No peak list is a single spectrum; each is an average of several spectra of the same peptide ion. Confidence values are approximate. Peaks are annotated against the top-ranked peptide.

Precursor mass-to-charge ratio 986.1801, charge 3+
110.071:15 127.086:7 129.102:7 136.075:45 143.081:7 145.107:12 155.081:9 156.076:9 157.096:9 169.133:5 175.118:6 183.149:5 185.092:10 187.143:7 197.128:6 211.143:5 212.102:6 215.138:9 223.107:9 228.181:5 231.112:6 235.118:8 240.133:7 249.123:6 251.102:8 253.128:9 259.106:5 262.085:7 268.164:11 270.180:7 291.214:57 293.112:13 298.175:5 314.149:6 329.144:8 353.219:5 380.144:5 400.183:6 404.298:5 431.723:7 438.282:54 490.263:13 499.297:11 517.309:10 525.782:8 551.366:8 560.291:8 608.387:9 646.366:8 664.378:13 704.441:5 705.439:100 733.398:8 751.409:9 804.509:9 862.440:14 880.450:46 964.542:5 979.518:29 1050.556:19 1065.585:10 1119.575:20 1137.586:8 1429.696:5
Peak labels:
| m/z | ion |
|---|---|
| 291.21 | y1 |
| 438.28 | y2 |
| 551.37 | y3 |
| 608.39 | y4 |
| 705.44 | y5 |
| 804.51 | y6 |
| 964.54 | y7 |
| 1065.59 | y8 |
| 517.31 | b4 |
| 664.38 | b5 |
| 751.41 | b6 |
| 880.45 | b7 |
| 979.52 | b8 |
| 1050.56 | b9 |
| 1137.59 | b10 |
| 1429.70 | b12 |
| 499.30 | b4-H2O |
| 646.37 | b5-H2O |
| 733.40 | b6-H2O |
| 862.44 | b7-H2O |
| 1119.58 | b10-H2O |
| 127.09 | int PG-CO |
| 155.08 | int PG |
| 169.13 | int VP-CO |
| 187.14 | int TL-CO |
| 197.13 | int VP |
| 215.14 | int TL |
| 223.11 | int SY-CO |
| 231.11 | int TF-H2O |
| 249.12 | int TF |
| 251.10 | int SY |
| 262.09 | int TC(cam) |
| 268.16 | int PGI |
| 293.11 | int YE |
| 380.14 | int SYE |
| 136.08 | imm. Y |
| 145.11 | whole tag |
Peptide: (itraq4)-LTGTFSEVASYEFTTLTC(cam)VPGIFK(itraq4) [99%]
Modifications: an iTRAQ 4-plex tag on the N-terminus, carbamidomethylation on C18 and an iTRAQ 4-plex tag on K24; Chemical formula: C131[13C]6H210N28[15N]2O40S; Monoisotopic mass: 2955.5183 Da; Intensity explained: 76%

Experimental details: The sample material stems from Plasmodium falciparum. Precursors were fragmented using HCD.